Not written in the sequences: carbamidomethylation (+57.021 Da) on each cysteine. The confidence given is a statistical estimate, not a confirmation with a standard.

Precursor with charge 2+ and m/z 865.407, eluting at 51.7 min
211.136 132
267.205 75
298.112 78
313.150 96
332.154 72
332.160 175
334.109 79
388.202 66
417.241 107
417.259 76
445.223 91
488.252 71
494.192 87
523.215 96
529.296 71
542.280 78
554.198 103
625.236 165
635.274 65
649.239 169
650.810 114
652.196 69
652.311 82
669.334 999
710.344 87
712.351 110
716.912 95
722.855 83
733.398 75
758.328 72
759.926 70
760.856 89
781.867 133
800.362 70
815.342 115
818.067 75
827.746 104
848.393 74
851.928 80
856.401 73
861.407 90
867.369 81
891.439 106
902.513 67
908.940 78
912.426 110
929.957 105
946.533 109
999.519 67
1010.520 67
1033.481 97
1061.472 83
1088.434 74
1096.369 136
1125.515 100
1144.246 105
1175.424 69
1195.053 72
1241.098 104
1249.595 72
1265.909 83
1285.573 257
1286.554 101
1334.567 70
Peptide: SMLICDNGGIPFYSR
Match probability: 0.90
Modifications: only the fixed ones; Theoretical neutral mass: 1728.7964 Da; Backbone bonds with an ion: 5 of 14; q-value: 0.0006; Source protein: Roadblock/LC7 domain-containing protein (NEF87_004756, A0ABY6HYQ6); Location: 6-20; Organism: Candidatus Lokiarchaeum; Residues whose order the peaks leave open: S1-L3, N7-I10, P11-R15
Fragment assignments: y5 (669.334), y9 (1010.520), y10 (1125.515), y11 (1285.573), b3 (332.160), b10 (1061.472), y5-NH3 (652.311), a10 (1033.481), parent-H2O++ (856.401)

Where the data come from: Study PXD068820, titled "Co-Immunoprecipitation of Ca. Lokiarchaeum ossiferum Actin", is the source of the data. Sampled organism(s): Candidatus Lokiarchaeum ossiferum. Sample details: material: formaldehyde-crosslinked cell lysate; treatment: anti-Lokiactin antibody pull-down; extract: immunoprecipitation, on-bead digest. Protein digestion was performed with trypsin. Spectra were acquired on timsTOF HT.